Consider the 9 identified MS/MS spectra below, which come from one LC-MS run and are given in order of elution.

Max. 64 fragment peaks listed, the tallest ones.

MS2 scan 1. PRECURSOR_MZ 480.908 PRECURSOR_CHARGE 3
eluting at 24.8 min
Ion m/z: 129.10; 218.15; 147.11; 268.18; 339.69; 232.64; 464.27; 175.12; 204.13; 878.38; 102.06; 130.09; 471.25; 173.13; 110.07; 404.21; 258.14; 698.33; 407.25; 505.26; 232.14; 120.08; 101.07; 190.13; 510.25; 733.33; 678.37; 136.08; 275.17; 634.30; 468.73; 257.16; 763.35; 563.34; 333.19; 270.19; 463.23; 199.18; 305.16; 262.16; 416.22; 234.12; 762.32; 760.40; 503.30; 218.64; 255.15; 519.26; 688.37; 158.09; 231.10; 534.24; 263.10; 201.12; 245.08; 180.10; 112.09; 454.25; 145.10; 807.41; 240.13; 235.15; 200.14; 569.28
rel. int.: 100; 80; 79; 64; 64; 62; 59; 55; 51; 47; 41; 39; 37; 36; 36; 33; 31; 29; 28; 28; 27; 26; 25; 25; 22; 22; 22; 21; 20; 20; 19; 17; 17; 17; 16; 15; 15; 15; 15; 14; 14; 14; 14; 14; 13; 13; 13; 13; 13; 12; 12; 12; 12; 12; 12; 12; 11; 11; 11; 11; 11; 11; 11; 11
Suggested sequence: RLHGVDEETEQK
Confidence: high
Elemental formula: C59H97N19O23; Monoisotopic mass: 1439.7005 Da
What each peak is: Q immonium (101.07), E immonium (102.06), H immonium (110.07), R-NH3 immonium (112.09), y1-H2O (129.10), y1-NH3 (130.09), y1 (147.11), b3++ (204.13), int. ET (231.10), b4++ (232.64), int. DE (245.08), y2-H2O (257.16), y2-NH3 (258.14), b2 (270.19), y2 (275.17), b6++ (339.69), y3 (404.21), b3 (407.25), b4 (464.27), b8++ (468.73), y4 (505.26), b9-H2O++ (510.25), b9++ (519.26), b5 (563.34), y5 (634.30), b6 (678.37), y6 (763.35), b7 (807.41), y7 (878.38)

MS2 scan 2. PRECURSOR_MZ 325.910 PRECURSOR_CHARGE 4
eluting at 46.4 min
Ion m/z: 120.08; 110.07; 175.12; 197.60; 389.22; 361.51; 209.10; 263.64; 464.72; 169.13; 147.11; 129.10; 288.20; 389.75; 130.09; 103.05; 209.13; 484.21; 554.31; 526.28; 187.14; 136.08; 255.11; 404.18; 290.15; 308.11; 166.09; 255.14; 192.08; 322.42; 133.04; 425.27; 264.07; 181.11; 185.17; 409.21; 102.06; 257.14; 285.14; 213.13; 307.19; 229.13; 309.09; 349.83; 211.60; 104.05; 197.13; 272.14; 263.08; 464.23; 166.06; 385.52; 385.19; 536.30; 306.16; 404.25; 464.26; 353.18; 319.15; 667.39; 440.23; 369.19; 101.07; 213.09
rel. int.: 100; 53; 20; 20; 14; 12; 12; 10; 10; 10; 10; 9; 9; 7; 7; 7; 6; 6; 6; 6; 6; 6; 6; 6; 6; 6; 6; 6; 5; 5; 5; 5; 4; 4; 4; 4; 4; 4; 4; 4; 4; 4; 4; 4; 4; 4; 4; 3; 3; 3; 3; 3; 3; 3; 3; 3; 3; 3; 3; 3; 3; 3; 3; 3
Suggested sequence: FAHQSGFHVDR
Confidence: high
Elemental formula: C58H81N19O16; Monoisotopic mass: 1299.6109 Da
What each peak is: Q immonium (101.07), H immonium (110.07), F immonium (120.08), y1 (175.12), int. AH-CO (181.11), int. AH (209.10), int. FH-CO (257.14), y4++ (263.64), y2-H2O (272.14), int. FH (285.14), y2 (290.15), y9+++ (361.51), y10+++ (385.19), y10+++ isotope (385.52), y3 (389.22), y7++ (409.21), y8-H2O++ (464.23), y8-NH3++ (464.72), y4 (526.28)

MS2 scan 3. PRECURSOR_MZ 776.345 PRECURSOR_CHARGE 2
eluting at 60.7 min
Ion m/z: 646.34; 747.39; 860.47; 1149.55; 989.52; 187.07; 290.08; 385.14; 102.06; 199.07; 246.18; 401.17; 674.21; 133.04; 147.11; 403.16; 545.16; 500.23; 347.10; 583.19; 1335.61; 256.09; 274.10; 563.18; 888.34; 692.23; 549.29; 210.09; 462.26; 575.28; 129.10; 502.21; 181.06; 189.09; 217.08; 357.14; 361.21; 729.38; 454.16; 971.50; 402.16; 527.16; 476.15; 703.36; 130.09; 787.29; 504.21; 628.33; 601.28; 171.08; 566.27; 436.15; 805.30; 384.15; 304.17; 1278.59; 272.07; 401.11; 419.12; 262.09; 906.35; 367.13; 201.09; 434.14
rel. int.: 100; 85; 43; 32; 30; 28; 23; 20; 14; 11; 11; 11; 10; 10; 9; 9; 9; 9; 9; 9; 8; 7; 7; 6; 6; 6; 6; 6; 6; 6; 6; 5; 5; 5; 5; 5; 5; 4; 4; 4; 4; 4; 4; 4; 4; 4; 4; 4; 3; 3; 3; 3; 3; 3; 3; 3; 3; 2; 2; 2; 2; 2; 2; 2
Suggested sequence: ESGEC(cam)EITPSTDVK
Confidence: high
Elemental formula: C62H102N16O28S; Monoisotopic mass: 1550.6770 Da
What each peak is: a1 (102.06), y1-H2O (129.10), y1-NH3 (130.09), C(cam) immonium (133.04), y1 (147.11), int. GE (187.07), a2 (189.09), b2-H2O (199.07), b2 (217.08), y2 (246.18), b3-H2O (256.09), int. EC(cam)-CO (262.09), int. EC(cam)-H2O (272.07), b3 (274.10), int. EC(cam) (290.08), int. GEC(cam) (347.10), y3 (361.21), b4-H2O (385.14), int. EC(cam)E-H2O (401.11), int. PSTD (401.17), int. EC(cam)E (419.12), int. SGEC(cam) (434.14), y4 (462.26), int. GEC(cam)E (476.15), int. PSTDV (500.23), int. C(cam)EIT (504.21), b5-H2O (545.16), y5 (549.29), b5 (563.18), y10-H2O++ (566.27), y10++ (575.28), y6-H2O (628.33), y6 (646.34), b6-H2O (674.21), b6 (692.23), y7-H2O (729.38), y7 (747.39), b7-H2O (787.29), b7 (805.30), y8 (860.47), b8-H2O (888.34), b8 (906.35), y9-H2O (971.50), y9 (989.52), y10 (1149.55), y11 (1278.59), y12 (1335.61)

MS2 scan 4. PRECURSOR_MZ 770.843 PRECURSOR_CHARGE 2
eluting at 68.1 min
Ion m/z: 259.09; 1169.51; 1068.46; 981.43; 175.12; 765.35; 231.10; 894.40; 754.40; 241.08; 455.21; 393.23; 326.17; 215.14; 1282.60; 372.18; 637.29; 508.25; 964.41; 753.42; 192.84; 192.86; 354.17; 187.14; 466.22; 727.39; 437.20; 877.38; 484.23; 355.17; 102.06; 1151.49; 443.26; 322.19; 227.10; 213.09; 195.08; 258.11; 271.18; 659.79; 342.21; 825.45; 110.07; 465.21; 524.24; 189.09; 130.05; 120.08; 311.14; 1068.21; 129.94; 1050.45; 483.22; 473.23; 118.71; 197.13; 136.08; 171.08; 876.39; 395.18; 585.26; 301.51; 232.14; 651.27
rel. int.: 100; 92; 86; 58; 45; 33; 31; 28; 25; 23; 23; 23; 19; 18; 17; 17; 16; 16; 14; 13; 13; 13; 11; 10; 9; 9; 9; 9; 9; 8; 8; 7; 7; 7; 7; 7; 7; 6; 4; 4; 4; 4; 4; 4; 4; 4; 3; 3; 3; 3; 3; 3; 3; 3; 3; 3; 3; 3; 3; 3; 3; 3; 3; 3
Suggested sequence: EEITSSEQEDAFR
Confidence: high
Elemental formula: C63H97N17O28; Monoisotopic mass: 1539.6689 Da
What each peak is: a1 (102.06), F immonium (120.08), int. TS-H2O (171.08), y1 (175.12), int. IT-CO (187.14), int. TS (189.09), int. IT-H2O (197.13), int. IT (215.14), a2 (231.10), b2-H2O (241.08), int. EQ (258.11), b2 (259.09), y2 (322.19), b3-H2O (354.17), b3 (372.18), y3 (393.23), b4-H2O (455.21), b4 (473.23), y4 (508.25), y10++ (585.26), y5 (637.29), y6 (765.35), y7-H2O (876.39), y7 (894.40), y8 (981.43), y9-H2O (1050.45), y9 (1068.46), y10 (1169.51), y11 (1282.60)

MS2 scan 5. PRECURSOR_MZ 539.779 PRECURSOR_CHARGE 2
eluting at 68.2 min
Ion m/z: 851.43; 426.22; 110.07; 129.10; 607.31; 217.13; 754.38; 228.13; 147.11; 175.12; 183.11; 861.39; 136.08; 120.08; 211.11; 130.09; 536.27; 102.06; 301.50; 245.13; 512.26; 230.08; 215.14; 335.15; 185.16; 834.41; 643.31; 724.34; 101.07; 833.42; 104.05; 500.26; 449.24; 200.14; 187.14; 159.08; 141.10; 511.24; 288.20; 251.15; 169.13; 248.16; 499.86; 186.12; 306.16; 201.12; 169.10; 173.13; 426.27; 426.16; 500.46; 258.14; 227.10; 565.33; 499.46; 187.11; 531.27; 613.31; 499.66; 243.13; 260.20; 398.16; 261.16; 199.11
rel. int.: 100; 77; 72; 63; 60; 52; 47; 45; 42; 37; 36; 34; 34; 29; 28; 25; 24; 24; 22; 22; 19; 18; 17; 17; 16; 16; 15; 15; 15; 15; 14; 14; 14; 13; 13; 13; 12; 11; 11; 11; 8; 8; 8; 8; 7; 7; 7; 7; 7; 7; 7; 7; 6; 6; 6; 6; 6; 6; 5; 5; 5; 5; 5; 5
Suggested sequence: LNPFASSTNK
Confidence: high
Elemental formula: C47H75N13O16; Monoisotopic mass: 1077.5455 Da
What each peak is: F immonium (120.08), y1-H2O (129.10), y1-NH3 (130.09), y1 (147.11), int. AS (159.08), a2 (200.14), b2-NH3 (211.11), int. PF-CO (217.13), b2 (228.13), int. PF (245.13), y2 (261.16), y8++ (426.22), y4 (449.24), parent-NH3++ (531.27), y5 (536.27), y6 (607.31), y7 (754.38), y8-H2O (833.42), y8 (851.43)

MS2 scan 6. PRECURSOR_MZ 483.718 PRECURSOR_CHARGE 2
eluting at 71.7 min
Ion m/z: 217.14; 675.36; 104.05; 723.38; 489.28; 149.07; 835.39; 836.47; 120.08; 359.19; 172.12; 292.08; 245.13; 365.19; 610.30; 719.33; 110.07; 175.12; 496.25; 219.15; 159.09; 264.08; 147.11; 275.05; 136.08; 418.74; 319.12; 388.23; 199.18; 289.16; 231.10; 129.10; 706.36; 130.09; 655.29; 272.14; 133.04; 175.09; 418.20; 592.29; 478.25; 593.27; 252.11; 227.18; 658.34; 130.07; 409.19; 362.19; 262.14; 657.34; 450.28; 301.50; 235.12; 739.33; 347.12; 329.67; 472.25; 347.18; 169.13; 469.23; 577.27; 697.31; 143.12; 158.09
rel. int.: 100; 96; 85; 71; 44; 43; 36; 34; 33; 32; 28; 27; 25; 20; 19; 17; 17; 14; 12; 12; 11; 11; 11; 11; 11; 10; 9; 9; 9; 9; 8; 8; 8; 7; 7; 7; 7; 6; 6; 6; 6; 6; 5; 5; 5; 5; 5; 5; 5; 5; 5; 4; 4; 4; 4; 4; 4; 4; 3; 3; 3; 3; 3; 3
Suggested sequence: MC(cam)WTVNR
Confidence: high
Elemental formula: C40H63N13O11S2; Monoisotopic mass: 965.4211 Da
What each peak is: M immonium (104.05), C(cam) immonium (133.04), y1-NH3 (158.09), W immonium (159.09), y1 (175.12), a2 (264.08), y2-NH3 (272.14), y2 (289.16), b2 (292.08), y5-NH3++ (329.67), y3 (388.23), y6-H2O++ (409.19), y6++ (418.20), y4-NH3 (472.25), y4 (489.28), y5-H2O (657.34), y5-NH3 (658.34), y5 (675.36), y6 (835.39)

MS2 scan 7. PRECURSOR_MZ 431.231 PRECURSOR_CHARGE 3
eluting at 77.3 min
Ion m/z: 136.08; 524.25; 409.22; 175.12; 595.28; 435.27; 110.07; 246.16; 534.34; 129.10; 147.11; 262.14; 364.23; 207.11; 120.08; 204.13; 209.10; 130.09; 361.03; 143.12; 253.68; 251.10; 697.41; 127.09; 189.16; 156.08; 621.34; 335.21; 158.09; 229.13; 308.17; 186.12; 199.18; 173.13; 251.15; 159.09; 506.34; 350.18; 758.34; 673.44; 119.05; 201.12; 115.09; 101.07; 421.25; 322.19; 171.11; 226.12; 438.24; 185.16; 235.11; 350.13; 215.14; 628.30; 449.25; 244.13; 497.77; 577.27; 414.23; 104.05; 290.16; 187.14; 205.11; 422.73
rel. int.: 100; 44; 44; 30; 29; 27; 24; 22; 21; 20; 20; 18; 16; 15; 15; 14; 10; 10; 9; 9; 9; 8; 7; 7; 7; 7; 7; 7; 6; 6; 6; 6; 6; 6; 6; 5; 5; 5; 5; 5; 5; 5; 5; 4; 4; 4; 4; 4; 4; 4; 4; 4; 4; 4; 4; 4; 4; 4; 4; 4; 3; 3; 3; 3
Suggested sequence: LIHAVYADYAR
Confidence: high
Elemental formula: C60H90N16O16; Monoisotopic mass: 1290.6721 Da
What each peak is: H immonium (110.07), Y immonium (136.08), int. AV-CO (143.12), y1-NH3 (158.09), int. AV (171.11), y1 (175.12), a2 (199.18), y3++ (205.11), int. YA-CO (207.11), int. HA (209.10), y2-NH3 (229.13), int. YA (235.11), y2 (246.16), int. IH (251.15), int. HAV (308.17), int. IHA (322.19), int. YAD (350.13), b3 (364.23), y3 (409.22), int. IHAV (421.25), b4 (435.27), y4 (524.25), b5 (534.34), y5-H2O (577.27), y5 (595.28), b6 (697.41), y6 (758.34)

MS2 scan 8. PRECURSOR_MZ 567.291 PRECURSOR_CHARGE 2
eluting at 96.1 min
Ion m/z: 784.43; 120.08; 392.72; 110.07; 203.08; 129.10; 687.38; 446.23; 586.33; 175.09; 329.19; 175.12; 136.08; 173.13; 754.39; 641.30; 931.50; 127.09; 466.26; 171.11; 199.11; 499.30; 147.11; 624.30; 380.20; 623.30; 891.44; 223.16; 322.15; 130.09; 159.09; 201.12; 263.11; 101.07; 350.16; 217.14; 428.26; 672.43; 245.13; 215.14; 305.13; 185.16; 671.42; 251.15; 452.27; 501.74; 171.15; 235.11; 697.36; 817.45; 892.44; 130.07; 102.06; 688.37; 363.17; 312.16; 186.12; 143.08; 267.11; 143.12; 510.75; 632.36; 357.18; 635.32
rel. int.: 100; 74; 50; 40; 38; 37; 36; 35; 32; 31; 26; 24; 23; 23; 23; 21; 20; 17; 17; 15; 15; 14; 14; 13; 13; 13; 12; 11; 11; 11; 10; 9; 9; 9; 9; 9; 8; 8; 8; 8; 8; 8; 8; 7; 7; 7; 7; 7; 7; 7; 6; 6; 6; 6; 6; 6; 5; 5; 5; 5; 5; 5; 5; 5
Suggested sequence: AMFPTSAVPGR
Confidence: high
Elemental formula: C50H80N14O14S; Monoisotopic mass: 1132.5699 Da
What each peak is: F immonium (120.08), int. AV-CO (143.12), int. AV (171.11), a2 (175.09), y1 (175.12), int. PT (199.11), b2 (203.08), int. FP-CO (217.14), int. FP (245.13), y3-NH3 (312.16), y3 (329.19), b3 (350.16), int. PTSA (357.18), y8++ (392.72), y4 (428.26), y9++ (466.26), y5 (499.30), y6 (586.33), y7 (687.38), y8 (784.43), y9 (931.50)

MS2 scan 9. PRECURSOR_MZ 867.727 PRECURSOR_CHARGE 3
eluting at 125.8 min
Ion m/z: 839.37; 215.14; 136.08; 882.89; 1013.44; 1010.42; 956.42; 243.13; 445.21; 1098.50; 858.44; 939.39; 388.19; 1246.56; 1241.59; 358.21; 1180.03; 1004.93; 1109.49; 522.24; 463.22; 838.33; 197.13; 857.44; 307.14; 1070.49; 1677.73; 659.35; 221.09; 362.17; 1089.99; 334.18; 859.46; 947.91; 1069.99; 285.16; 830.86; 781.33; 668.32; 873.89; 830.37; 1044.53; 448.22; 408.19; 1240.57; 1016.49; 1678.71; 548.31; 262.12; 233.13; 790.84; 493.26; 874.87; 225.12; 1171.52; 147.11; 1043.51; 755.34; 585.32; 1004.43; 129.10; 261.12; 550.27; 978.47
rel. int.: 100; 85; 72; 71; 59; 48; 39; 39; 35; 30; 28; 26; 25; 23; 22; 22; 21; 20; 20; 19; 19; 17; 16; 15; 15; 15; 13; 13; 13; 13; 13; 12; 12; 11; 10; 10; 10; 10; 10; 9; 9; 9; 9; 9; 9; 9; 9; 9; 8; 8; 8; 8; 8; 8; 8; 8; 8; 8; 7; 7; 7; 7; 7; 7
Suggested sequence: EIYGLNFSPNGYHVATGSGDNTC(cam)K
Confidence: high
Elemental formula: C112H165N31O39S; Monoisotopic mass: 2600.1602 Da
What each peak is: y1-H2O (129.10), Y immonium (136.08), y1 (147.11), a2 (215.14), int. YG (221.09), b2-H2O (225.12), b2 (243.13), int. NF (262.12), int. GLN (285.16), y2 (307.14), int. IYG (334.18), b3-H2O (388.19), y3 (408.19), b4-H2O (445.21), int. YGLN (448.22), b4 (463.22), y4 (522.24), int. PNGYHV (668.32), y7 (781.33), y15++ (790.84), y16-H2O++ (830.37), y16-NH3++ (830.86), y8 (838.33), y16++ (839.37), y17-H2O++ (873.89), y17++ (882.89), y9 (939.39), y18-NH3++ (947.91), y18++ (956.42), y19-H2O++ (1004.43), y19-NH3++ (1004.93), y10 (1010.42), y19++ (1013.44), y20++ (1069.99), y20++ isotope (1070.49), y21-NH3++ (1089.99), y21++ (1098.50), y11 (1109.49), y22-NH3++ (1171.52), y22++ (1180.03), y12 (1246.56), y16 (1677.73)

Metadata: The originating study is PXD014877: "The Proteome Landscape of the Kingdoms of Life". Conditions of this sample: organism: Gallus gallus; fraction: high-pH fraction 7. Cleavage enzyme: trypsin. Peptides were fragmented with HCD and the spectra were recorded on Q Exactive.